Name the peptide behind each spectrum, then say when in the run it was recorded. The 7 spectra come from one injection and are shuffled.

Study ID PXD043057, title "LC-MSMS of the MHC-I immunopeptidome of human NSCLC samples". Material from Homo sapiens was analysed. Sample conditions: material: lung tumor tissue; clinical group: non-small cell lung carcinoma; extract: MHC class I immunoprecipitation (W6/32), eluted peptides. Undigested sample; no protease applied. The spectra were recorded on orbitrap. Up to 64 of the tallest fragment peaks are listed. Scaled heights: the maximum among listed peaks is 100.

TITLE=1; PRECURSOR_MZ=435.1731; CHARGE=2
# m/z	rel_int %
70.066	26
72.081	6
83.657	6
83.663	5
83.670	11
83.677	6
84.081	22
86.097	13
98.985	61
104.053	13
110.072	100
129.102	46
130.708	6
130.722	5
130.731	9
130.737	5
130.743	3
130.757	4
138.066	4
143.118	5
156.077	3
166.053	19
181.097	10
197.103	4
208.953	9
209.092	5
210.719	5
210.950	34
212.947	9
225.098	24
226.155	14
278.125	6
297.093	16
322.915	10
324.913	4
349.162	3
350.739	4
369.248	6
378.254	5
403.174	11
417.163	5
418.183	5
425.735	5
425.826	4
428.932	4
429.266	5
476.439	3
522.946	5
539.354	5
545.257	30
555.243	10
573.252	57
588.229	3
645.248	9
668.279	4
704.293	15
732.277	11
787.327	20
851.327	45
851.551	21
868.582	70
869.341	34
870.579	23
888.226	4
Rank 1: HSGPGHMM(ox)
Certainty: confident
Could also be: nothing close
Explained peaks:
immonium H 110.072
b6+ 573.252
parent+ 869.341
a6+ 545.257
immonium P 70.066
b2+ 225.098
y1+ 166.053
y2+ 297.093
b7+ 704.293
immonium M 104.053
parent-CH4SO++ 403.174
y7+ 732.277
b6-H2O+ 555.243
y6+ 645.248
b6-H2O++ 278.125
b5-H2O+ 418.183
a2+ 197.103
y7-CH4SO+ 668.279
y5+ 588.229
internal GPGH 349.162
RT (min): 15.5

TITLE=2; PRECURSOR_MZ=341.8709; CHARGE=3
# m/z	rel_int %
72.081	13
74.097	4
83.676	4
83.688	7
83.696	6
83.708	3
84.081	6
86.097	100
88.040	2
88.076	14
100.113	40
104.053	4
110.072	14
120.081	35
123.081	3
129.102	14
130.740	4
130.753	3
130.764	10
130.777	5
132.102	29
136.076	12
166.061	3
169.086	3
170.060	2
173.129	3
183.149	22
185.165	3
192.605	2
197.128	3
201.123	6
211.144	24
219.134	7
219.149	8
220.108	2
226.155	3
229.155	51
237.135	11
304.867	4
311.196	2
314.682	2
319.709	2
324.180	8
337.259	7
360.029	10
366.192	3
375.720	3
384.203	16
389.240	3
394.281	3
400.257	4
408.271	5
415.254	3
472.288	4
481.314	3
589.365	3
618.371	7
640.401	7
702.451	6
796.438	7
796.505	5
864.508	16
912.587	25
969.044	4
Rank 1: FVHPKPVSL
Certainty: confident
Could also be: nothing close
Explained peaks:
immonium L/I 86.097
immonium F 120.081
y1+ 132.102
b3+ 384.203
immonium H 110.072
immonium V 72.081
a2+ 219.149
y6+ 640.401
y2+ 219.134
y2-H2O+ 201.123
immonium K-NH3 84.081
y4+ 415.254
b3-H2O+ 366.192
y7++ 389.240
b3++ 192.605
RT (min): 51.3

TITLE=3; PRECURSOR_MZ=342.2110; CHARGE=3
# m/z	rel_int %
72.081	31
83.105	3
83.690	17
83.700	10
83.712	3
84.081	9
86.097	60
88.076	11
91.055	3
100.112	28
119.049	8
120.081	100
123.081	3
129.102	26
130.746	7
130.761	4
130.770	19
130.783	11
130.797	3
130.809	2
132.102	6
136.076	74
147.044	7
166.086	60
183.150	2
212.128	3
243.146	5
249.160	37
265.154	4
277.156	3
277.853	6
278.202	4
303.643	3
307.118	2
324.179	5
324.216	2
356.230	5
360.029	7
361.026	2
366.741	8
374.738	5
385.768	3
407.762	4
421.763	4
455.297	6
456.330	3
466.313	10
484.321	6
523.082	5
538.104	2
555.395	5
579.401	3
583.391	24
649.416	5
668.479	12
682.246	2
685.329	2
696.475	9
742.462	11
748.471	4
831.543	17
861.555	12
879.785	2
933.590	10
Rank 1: YIKNKLVF
Certainty: probable
Could also be: nothing close
Explained peaks:
immonium F 120.081
immonium Y 136.076
y1+ 166.086
immonium L/I 86.097
a2+ 249.160
immonium V 72.081
y7+ 861.555
b6-H2O+ 742.462
immonium K-NH3 84.081
internal NKLV 455.297
internal IKNK 484.321
internal IKN 356.230
y6++ 374.738
internal KN 243.146
y6+ 748.471
b7-NH3++ 421.763
y2+ 265.154
b2+ 277.156
RT (min): 59.4

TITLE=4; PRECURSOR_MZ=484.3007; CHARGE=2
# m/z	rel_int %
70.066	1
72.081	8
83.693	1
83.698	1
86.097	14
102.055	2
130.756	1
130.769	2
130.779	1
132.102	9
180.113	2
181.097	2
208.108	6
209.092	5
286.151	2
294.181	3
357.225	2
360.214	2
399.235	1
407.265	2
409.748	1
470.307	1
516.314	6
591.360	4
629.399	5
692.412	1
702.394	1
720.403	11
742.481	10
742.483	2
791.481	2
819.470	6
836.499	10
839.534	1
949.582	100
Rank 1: QPLLREVL
Certainty: confident
Could also be: nothing close
Explained peaks:
immonium L/I 86.097
b6-NH3+ 720.403
b7+ 836.499
y1+ 132.102
immonium V 72.081
b2-H2O+ 208.108
y4+ 516.314
b7-NH3+ 819.470
b2-NH3+ 209.092
y5+ 629.399
b5-NH3+ 591.360
y6+ 742.483
immonium E 102.055
y3+ 360.214
y7+ 839.534
b7-H2O++ 409.748
immonium P 70.066
internal LRE 399.235
RT (min): 71.3

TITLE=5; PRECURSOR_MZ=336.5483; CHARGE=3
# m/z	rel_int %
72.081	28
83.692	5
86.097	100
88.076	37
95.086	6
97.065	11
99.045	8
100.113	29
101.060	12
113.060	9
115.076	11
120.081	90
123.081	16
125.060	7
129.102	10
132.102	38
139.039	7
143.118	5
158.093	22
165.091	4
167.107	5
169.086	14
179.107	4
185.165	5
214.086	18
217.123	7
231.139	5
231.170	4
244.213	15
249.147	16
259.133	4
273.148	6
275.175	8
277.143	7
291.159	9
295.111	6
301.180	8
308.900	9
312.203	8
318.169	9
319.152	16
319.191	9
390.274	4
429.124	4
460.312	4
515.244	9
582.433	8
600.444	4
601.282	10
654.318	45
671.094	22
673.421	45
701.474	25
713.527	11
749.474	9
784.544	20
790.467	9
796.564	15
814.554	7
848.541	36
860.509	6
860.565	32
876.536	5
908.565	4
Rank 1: FM(ox)LKKIVL
Certainty: probable
Could also be: nothing close
Explained peaks:
immonium L/I 86.097
immonium F 120.081
y1+ 132.102
a7+ 848.541
y7+ 860.565
immonium V 72.081
y7-CH4SO+ 796.564
y6+ 713.527
b2+ 295.111
b7+ 876.536
y5+ 600.444
y2+ 231.170
RT (min): 70.0

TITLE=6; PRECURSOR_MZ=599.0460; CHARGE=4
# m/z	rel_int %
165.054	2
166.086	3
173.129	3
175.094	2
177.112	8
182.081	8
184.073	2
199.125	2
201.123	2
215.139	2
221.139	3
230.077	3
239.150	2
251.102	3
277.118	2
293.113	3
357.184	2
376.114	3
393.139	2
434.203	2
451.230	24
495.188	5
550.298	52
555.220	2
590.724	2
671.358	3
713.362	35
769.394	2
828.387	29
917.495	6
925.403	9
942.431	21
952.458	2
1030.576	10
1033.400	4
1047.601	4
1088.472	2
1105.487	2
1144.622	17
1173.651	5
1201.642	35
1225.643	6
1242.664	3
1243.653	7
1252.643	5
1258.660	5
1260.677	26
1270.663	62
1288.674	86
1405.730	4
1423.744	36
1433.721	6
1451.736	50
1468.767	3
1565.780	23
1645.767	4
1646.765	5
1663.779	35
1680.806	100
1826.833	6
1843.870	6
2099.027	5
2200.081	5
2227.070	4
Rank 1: SGVRRDVFLNGSYNDYVREF
Certainty: confident
Could also be: nothing close
Explained peaks:
b15+ 1680.806
b12+ 1288.674
b12-H2O+ 1270.663
y4+ 550.298
b13+ 1451.736
a13+ 1423.744
y5+ 713.362
b11+ 1201.642
b15-NH3+ 1663.779
y6+ 828.387
a12+ 1260.677
y3+ 451.230
b14+ 1565.780
y7+ 942.431
b10+ 1144.622
b9+ 1030.576
y7-NH3+ 925.403
b8+ 917.495
b13-H2O+ 1433.721
b16-NH3+ 1826.833
b16+ 1843.870
a11+ 1173.651
b18+ 2099.027
y1+ 166.086
b6+ 671.358
internal SY 251.102
internal ND 230.077
y5++ 357.184
y8-NH3+ 1088.472
y3-NH3+ 434.203
y2-H2O+ 277.118
internal YND 393.139
y8+ 1105.487
RT (min): 70.8

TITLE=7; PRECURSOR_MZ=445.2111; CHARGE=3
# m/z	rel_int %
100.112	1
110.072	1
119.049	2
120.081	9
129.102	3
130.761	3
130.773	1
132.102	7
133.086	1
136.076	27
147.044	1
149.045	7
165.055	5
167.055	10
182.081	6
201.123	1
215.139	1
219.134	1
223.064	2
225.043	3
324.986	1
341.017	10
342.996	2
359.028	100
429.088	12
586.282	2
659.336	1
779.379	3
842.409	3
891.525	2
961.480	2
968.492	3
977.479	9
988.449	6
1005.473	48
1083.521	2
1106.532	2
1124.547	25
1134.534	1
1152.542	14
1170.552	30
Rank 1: YSDRTRPEFY
Certainty: confident
Could also be: nothing close
Explained peaks:
b8+ 1005.473
y9+ 1170.552
immonium Y 136.076
a9+ 1124.547
b9+ 1152.542
a8+ 977.479
immonium F 120.081
y1+ 182.081
b8-NH3+ 988.449
b6+ 779.379
y7+ 968.492
y8+ 1083.521
b9-H2O+ 1134.534
RT (min): 46.0